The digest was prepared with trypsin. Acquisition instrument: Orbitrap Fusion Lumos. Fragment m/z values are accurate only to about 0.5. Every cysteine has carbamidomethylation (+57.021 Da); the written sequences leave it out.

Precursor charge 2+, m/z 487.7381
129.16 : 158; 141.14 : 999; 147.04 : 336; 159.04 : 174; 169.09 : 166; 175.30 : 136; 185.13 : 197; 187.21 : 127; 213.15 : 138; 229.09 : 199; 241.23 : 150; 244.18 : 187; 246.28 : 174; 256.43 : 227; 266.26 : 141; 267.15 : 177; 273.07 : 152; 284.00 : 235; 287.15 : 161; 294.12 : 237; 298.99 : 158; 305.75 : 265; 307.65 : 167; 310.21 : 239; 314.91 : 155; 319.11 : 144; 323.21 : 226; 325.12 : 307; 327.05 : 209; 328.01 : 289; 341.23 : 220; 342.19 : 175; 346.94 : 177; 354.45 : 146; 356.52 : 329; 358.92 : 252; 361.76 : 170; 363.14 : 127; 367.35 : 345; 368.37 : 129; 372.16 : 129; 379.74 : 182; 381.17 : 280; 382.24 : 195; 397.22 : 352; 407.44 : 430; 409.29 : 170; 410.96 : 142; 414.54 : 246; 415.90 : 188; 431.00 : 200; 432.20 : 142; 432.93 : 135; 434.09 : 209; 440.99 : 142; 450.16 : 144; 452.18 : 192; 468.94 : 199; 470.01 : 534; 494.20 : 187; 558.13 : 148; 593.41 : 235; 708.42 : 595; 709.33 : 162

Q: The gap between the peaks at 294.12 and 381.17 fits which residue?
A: The spacing comes out at 87.05. That corresponds to serine (S), residue mass 87.03.

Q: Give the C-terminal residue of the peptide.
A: Lysine, symbol K.

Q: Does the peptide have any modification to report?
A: Yes, record phosphorylation on S1.

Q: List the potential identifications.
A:
#1 S[+79.9663]VDVLSFK (secure)

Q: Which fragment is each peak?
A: 147.04 = y1+; 294.12 = y2+; 381.17 = y3+; 494.20 = y4+; 593.41 = y5+; 708.42 = y6+; 267.15 = b2+; 363.14 = y3-H2O+; 169.09 = b2-H3PO4+; 284.00 = b3-H3PO4+; 709.33 = y6+ 13C

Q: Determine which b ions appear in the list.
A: b2.

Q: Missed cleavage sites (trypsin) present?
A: It has none.

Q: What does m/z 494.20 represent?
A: The ion observed at m/z 494.20 is y4+. It represents the last 4 residues (LSFK), charge 1+.

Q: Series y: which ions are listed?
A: y1, y2, y3, y4, y5 and y6.